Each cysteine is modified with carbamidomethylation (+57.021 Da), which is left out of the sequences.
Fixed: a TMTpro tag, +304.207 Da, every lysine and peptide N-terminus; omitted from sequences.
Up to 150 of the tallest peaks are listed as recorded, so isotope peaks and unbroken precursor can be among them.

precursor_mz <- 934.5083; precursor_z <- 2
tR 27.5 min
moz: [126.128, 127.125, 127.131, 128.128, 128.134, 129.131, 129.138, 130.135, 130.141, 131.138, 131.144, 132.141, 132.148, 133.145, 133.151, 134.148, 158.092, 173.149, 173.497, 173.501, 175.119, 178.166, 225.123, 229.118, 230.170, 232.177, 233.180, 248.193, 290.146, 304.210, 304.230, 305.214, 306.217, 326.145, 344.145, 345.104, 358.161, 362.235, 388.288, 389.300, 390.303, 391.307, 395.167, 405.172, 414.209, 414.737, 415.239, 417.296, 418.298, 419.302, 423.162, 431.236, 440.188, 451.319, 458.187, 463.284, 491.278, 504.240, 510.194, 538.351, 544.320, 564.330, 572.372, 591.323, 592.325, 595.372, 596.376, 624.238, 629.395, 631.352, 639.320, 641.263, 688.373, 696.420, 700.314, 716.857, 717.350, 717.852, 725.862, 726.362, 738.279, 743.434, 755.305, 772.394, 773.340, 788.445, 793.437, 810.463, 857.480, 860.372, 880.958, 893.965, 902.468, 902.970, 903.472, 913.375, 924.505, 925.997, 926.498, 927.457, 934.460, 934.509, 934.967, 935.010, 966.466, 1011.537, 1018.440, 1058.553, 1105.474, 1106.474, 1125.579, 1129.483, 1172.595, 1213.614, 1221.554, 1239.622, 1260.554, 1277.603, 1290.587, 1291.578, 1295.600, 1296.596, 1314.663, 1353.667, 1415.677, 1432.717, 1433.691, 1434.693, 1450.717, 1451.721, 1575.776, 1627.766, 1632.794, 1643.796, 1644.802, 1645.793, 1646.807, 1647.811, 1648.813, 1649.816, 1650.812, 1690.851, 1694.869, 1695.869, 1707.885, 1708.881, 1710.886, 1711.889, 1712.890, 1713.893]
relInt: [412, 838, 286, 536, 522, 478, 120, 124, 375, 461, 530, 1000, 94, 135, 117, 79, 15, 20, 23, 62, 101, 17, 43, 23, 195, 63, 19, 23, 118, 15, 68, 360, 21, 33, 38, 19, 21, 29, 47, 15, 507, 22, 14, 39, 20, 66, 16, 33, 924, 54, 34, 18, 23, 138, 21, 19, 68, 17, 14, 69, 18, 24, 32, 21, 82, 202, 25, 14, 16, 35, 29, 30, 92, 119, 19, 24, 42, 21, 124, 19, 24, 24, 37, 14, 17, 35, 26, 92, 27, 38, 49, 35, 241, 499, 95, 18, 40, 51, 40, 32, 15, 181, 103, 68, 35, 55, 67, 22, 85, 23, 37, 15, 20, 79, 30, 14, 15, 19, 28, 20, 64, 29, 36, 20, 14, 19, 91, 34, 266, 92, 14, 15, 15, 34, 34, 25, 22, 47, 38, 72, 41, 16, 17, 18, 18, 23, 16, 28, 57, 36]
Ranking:
- LPGGNNSNNTGSK (prob. 99%)
Modified residues: only the fixed ones
Formula: C65[13C]14H132N20[15N]4O27
Theoretical neutral mass: 1867.0045 Da
Precursor error: -1.3 ppm
Share of listed intensity explained: 71%
Backbone bonds with an ion: 12 of 12
Observed mass: 1867.002 Da
Peak identities:
- 451.32: y1
- 538.35: y2
- 595.37: y3
- 696.42: y4
- 810.46: y5
- 924.51: y6
- 1011.54: y7
- 1125.58: y8
- 1239.62: y9
- 1353.67: y11
- 1450.72: y12
- 725.86: y12++
- 418.30: b1
- 572.37: b3
- 629.40: b4
- 743.43: b5
- 857.48: b6
- 1058.55: b8
- 1172.60: b9
- 793.44: y5-NH3
- 1432.72: y12-H2O
- 1433.69: y12-NH3
- 716.86: y12-H2O++
- 717.35: y12-NH3++
- 390.30: a1
- 926.00: prec-NH3++
- 934.51: prec++
- 326.15: int PGGN
- 440.19: int PGGNN
- 305.21: whole tag
- 126.13: reporter
- 127.13: reporter
- 127.13: reporter
- 128.13: reporter
- 128.13: reporter
- 129.13: reporter
- 129.14: reporter
- 130.14: reporter
- 130.14: reporter
- 131.14: reporter
- 131.14: reporter
- 132.14: reporter
- 132.15: reporter
- 133.15: reporter
- 133.15: reporter
- 134.15: reporter
- 306.22: whole tag isotope
- 391.31: a1 isotope
- 419.30: b1 isotope
- 596.38: y3 isotope
- 717.85: y12-NH3++ isotope
- 726.36: y12++ isotope
- 926.50: prec-NH3++ isotope
- 935.01: prec++ isotope
- 1434.69: y12-NH3 isotope
- 1451.72: y12 isotope

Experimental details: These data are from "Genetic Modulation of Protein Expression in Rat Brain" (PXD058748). The sample material stems from Rattus norvegicus. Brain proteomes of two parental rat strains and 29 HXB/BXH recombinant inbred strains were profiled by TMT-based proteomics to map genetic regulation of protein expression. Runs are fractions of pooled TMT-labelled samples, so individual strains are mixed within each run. The sample: material: whole brain. Proteins were digested with trypsin. Mass spectrometer: Orbitrap Fusion. Fragmentation method: HCD.